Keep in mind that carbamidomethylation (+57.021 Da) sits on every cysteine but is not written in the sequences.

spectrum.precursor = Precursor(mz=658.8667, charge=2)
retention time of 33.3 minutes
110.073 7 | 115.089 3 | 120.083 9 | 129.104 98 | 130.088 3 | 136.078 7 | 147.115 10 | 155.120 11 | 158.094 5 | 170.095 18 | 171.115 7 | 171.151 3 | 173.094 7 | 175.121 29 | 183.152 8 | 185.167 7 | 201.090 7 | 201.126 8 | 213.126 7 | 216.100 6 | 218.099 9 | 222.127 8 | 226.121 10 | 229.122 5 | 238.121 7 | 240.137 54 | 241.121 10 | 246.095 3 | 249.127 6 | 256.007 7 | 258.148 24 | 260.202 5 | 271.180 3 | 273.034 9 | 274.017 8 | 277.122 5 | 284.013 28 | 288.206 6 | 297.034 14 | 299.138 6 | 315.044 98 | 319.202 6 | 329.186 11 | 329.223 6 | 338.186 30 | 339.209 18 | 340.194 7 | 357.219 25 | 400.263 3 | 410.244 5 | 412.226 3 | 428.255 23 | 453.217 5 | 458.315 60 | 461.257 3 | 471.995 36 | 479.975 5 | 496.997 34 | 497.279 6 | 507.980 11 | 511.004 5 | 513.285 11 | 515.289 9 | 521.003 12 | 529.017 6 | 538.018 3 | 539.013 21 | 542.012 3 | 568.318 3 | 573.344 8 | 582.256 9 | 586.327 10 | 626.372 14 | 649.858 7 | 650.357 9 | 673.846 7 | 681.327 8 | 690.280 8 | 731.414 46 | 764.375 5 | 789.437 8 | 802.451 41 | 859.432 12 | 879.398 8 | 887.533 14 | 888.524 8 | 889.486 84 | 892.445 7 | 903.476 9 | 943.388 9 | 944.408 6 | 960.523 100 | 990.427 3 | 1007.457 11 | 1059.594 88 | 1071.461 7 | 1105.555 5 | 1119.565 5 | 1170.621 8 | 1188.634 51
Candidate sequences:
  KEVASAASDGLLR | 0.99
Calculated monoisotopic mass: 1315.7096 Da
Mass error: +7.0 ppm
Intensity explained: 50%
Cleavages seen: 11 of 12
Observed mass: 1315.719 Da
Fragment matches:
y1	175.12
y2	288.21
y4	458.32
y5	573.34
y7	731.41
y8	802.45
y9	889.49
y10	960.52
y11	1059.59
y12	1188.63
b2	258.15
b3	357.22
b4	428.26
b5	515.29
b6	586.33
b7^2	329.19
b9	859.43
y1-NH3	158.09
y2-NH3	271.18
y12-H2O	1170.62
b2-H2O	240.14
b2-NH3	241.12
b3-H2O	339.21
b3-NH3	340.19
b4-H2O	410.24
b5-H2O	497.28
b6-H2O	568.32
a3	329.22
a4	400.26
precursor-NH3^2	650.36
internal VA	171.12
internal EV-CO	201.13
internal EV	229.12

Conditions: The sample comes from Homo sapiens. Fragmentation was carried out by HCD.